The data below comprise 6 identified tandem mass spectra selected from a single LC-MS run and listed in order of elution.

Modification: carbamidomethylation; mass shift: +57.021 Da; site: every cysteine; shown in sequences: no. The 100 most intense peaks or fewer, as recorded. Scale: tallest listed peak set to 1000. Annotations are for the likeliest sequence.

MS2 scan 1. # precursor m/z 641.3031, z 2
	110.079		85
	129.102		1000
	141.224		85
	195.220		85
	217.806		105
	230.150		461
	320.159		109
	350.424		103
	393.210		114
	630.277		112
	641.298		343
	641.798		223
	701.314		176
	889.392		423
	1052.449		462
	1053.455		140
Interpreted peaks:
1052.449 → y9
230.150 → b2
889.392 → y8
641.298 → precursor²⁺
641.798 → precursor²⁺ isotope
701.314 → y6
1053.455 → y9 isotope
393.210 → b3
630.277 → y5
Sequences that fit:
- TKYSTAGTHCR | 90%
Matched intensity: 61% | Measured neutral mass: 1280.592 Da

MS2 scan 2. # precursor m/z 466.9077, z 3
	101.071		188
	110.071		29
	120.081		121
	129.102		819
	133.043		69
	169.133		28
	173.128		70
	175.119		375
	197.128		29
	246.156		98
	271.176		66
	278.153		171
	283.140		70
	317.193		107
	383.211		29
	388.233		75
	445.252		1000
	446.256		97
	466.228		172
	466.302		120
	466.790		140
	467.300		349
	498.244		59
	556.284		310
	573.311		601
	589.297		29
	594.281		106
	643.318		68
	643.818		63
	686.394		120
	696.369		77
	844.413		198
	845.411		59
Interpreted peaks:
445.252 → y5
175.119 → y1
844.413 → y9
317.193 → y3
246.156 → y2
446.256 → y5 isotope
388.233 → y4
133.043 → C(cam) immonium
643.318 → y14²⁺
643.818 → y14²⁺ isotope
845.411 → y9 isotope
Sequences that fit:
- LEAGLACAAPGAAAR | 99%
Matched intensity: 37% | Measured neutral mass: 1397.701 Da

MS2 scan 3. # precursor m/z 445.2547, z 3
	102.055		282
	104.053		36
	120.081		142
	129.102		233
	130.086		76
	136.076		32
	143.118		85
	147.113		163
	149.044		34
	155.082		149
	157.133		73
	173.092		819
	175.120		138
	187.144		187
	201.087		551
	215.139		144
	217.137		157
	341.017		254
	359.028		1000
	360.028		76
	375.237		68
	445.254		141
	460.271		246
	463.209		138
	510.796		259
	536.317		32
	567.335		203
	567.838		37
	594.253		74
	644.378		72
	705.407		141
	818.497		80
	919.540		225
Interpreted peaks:
173.092 → a2
201.087 → b2
102.055 → E immonium
510.796 → y9²⁺
460.271 → y8²⁺
129.102 → y1-H2O
919.540 → y8
567.335 → y10²⁺
187.144 → internal LT-CO
147.113 → y1
215.139 → internal LT
445.254 → precursor³⁺
705.407 → y6
818.497 → y7
130.086 → y1-NH3
567.838 → y10²⁺ isotope
136.076 → Y immonium
Sequences that fit:
- AELTTLARPYAK | 99%
Matched intensity: 60% | Measured neutral mass: 1332.742 Da

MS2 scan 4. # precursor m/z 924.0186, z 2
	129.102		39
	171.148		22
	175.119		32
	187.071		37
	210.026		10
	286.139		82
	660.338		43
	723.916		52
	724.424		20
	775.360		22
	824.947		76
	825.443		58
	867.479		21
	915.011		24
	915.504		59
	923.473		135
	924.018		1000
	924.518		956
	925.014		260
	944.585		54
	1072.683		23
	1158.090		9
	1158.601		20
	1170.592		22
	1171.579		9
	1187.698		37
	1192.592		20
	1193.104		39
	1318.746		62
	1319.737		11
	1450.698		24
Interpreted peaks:
924.018 → precursor²⁺
924.518 → precursor²⁺ isotope
925.014 → precursor²⁺ 2nd isotope
824.947 → y14²⁺
1318.746 → y11
915.504 → precursor-NH3²⁺
825.443 → y14²⁺ isotope
944.585 → y8
723.916 → y12²⁺
660.338 → b6
1187.698 → y10
175.119 → y1
915.011 → precursor-H2O²⁺
1072.683 → y9
775.360 → b7
171.148 → a2
724.424 → y12²⁺ isotope
Sequences that fit:
- VVSDKMDKTITVLIER | 90%
Matched intensity: 85% | Measured neutral mass: 1846.023 Da

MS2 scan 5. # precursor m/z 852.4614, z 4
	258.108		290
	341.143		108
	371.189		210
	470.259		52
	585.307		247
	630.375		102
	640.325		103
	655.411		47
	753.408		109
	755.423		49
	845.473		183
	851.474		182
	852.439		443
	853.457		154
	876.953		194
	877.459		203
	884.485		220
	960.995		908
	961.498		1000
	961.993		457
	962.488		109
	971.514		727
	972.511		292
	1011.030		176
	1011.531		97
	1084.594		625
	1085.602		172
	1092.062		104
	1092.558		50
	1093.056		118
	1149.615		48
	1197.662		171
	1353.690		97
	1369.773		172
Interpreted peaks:
971.514 → y9
1084.594 → y10
972.511 → y9 isotope
258.108 → b3
884.485 → y8
371.189 → b4
1369.773 → y13
1085.602 → y10 isotope
470.259 → b5
655.411 → y6
Sequences that fit:
- GAEIVNLTGGLATNQIPTTSVATLISDNPAQLVK | 90%
Matched intensity: 34% | Measured neutral mass: 3405.816 Da

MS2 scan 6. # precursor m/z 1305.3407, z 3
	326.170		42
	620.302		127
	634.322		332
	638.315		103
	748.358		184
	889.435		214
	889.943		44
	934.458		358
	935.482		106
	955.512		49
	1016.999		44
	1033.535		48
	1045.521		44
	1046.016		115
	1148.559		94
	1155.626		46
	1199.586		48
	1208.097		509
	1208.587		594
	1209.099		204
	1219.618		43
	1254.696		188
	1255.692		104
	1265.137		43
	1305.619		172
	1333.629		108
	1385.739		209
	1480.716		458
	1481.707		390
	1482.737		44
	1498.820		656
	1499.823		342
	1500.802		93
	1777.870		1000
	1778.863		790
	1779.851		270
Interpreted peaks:
1777.870 → y17
1778.863 → y17 isotope
1498.820 → b14
1208.097 → y24²⁺
1480.716 → y14
1481.707 → y14 isotope
934.458 → y9
1499.823 → b14 isotope
634.322 → y6
889.435 → y17²⁺
1385.739 → b13
1254.696 → b12
748.358 → y7
1046.016 → y21²⁺ isotope
1333.629 → y13
1255.692 → b12 isotope
1148.559 → y11
955.512 → b9
1199.586 → y24-NH3²⁺
1033.535 → y10
1155.626 → b11
889.943 → y17²⁺ isotope
1045.521 → y21²⁺
1016.999 → y20²⁺
1219.618 → y12
326.170 → internal PLD
Sequences that fit:
- ANKLQDTALSLVMLPLDGPGTPTVFNADVSVNPASTMK with an M+1 precursor | 90%
Matched intensity: 79% | Measured neutral mass: 3913.000 Da (M+1 peak)

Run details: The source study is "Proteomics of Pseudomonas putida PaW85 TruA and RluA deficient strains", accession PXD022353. Sample origin: Pseudomonas putida KT2440. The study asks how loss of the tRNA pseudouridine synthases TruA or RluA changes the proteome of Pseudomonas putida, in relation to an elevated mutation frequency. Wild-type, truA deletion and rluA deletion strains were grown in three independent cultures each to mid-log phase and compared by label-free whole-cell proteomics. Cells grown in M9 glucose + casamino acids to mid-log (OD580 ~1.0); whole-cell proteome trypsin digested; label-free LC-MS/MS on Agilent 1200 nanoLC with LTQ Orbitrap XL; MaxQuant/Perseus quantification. Experimental condition: strain: PaW85 (KT2440 isogenic); material: whole cells; genotype: rluA deletion; medium: M9 glucose + casamino acids; time: mid-log phase. The digesting enzyme was trypsin. Instrument: LTQ Orbitrap XL.